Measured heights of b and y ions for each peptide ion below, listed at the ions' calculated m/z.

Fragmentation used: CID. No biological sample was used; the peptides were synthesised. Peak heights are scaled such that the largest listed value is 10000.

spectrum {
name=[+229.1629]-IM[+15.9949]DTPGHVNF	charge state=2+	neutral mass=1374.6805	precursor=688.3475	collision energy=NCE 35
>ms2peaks
499.25,10000 [b7++]
605.32,8398 [b3+]
548.79,5801 [b8++]
670.33,2500 [y6+]
771.38,1899 [y7+]
706.36,1801 [b4+]
860.44,1300 [b6+]
997.50,1200 [b7+]
516.26,1000 [y4+]
573.28,800 [y5+]
490.29,700 [b2+]
517.22,400 [y9++]
1096.57,400 [b8+]
379.20,200 [y3+]
280.13,100 [y2+]
343.25,100 [b1+]
1033.44,100 [y9+]
}

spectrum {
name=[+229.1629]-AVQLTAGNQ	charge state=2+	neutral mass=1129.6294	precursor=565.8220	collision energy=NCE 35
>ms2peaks
813.50,10000 [b6+]
742.47,5743 [b5+]
984.57,4446 [b8+]
870.52,3518 [b7+]
301.21,3149 [b1+]
400.28,2964 [b2+]
318.14,2592 [y3+]
389.18,2037 [y4+]
528.33,1667 [b3+]
261.12,1482 [y2+]
490.23,926 [y5+]
731.37,741 [y7+]
603.31,370 [y6+]
830.44,370 [y8+]
}

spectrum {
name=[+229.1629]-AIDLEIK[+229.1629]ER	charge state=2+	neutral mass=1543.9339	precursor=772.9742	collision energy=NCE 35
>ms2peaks
529.32,10000 [b3+]
1016.63,8101 [y6+]
508.82,2800 [y6++]
685.92,2400 [b8++]
1370.83,2100 [b8+]
1131.66,1801 [y7+]
1244.74,1300 [y8+]
301.21,1200 [b1+]
642.40,1200 [b4+]
414.29,1000 [b2+]
661.42,800 [y3+]
903.55,800 [y5+]
621.40,400 [b7++]
884.53,400 [b6+]
566.33,300 [y7++]
622.87,300 [y8++]
1241.79,300 [b7+]
304.16,100 [y2+]
387.76,100 [y4++]
}

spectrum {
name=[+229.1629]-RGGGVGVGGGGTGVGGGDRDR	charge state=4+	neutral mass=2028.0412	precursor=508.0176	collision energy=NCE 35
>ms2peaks
618.98,10000 [b20+++]
599.83,2700 [b13++]
609.28,2500 [y14++]
792.41,1700 [b18++]
580.77,1000 [y13++]
175.12,900 [y1+]
492.28,900 [b10++]
406.75,800 [b7++]
223.63,700 [y3++]
571.32,700 [b12++]
435.26,500 [b8++]
463.77,500 [b9++]
520.79,500 [b11++]
649.36,500 [b14++]
687.33,500 [y16++]
357.22,400 [b6++]
366.67,400 [y7++]
552.26,400 [y12++]
713.43,400 [b6+]
444.72,300 [y9++]
495.24,300 [y10++]
618.30,300 [y5+]
658.82,300 [y15++]
677.87,300 [b15++]
793.89,300 [y19++]
290.15,200 [y2+]
386.27,200 [b1+]
446.25,200 [y3+]
523.75,200 [y11++]
557.34,200 [b4+]
656.40,200 [b5+]
328.71,100 [b5++]
491.58,100 [y17+++]
732.34,100 [y7+]
812.49,100 [b7+]
}